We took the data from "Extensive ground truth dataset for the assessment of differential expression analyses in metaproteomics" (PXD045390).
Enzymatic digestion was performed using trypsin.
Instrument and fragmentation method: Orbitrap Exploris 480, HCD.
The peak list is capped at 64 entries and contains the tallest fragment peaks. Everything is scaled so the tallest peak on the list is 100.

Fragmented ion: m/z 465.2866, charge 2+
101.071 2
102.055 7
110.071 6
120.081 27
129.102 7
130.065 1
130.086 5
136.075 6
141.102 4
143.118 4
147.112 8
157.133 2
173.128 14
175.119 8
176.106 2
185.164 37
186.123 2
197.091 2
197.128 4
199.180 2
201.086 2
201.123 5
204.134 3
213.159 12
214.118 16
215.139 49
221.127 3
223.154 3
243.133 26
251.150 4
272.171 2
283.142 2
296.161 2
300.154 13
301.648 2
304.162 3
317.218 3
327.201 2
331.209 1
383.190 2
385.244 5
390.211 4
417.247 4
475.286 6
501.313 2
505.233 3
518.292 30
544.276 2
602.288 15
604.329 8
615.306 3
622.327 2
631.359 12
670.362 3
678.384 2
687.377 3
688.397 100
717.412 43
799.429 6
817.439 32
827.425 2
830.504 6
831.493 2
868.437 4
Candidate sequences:
1. VILEGTGLK: 0.98
PTMs: none; Formula: C42H76N10O13; Calculated monoisotopic mass: 928.5593 Da; Error: -0.7 ppm; Share of listed intensity explained: 26%; Bonds covered: 6 of 8; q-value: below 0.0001; Residues the ladder does not order: G5-T6, G7-L8
Interpreted peaks:
m/z 147.11: y(1)
m/z 317.22: y(3)
m/z 475.29: y(5)
m/z 604.33: y(6)
m/z 717.41: y(7)
m/z 830.50: y(8)
m/z 213.16: b(2)
m/z 129.10: y(1)-H2O
m/z 130.09: y(1)-NH3
m/z 201.12: y(4)-NH3++
m/z 185.16: a(2)
m/z 300.15: LEG internal
m/z 102.06: Imm-E